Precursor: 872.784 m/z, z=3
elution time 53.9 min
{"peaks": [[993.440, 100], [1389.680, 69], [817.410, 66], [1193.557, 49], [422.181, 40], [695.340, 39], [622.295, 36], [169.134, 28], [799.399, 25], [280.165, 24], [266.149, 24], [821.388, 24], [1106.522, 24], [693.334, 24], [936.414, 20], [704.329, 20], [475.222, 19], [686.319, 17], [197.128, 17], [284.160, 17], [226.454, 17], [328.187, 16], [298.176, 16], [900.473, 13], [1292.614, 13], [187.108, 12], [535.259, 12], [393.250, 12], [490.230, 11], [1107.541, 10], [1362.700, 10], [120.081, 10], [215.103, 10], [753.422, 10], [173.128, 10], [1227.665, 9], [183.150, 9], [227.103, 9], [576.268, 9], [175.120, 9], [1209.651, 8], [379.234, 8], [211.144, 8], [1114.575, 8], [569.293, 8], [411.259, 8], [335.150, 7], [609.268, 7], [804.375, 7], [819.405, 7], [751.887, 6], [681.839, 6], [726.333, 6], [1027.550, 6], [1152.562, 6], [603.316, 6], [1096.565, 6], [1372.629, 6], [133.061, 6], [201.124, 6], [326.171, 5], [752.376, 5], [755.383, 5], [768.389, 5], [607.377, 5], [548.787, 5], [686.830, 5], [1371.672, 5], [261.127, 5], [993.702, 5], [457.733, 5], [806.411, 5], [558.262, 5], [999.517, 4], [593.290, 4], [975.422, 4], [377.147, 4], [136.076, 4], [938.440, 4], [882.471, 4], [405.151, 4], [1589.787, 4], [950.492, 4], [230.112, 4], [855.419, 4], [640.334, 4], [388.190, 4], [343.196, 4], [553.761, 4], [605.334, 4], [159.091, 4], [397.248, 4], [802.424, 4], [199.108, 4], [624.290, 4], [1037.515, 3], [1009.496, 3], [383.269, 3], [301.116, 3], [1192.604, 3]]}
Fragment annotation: nothing assigned
Possible peptides: unassigned

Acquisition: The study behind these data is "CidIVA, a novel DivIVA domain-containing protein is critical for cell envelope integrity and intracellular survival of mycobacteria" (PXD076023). Experimental condition: organism: Mycobacterium smegmatis; material: cell lysate immunoprecipitate; treatment: anti-FLAG pull-down; time: 12 h growth. Digestion of the proteins employed trypsin. Peptides were fragmented with HCD and the spectra were recorded on orbitrap.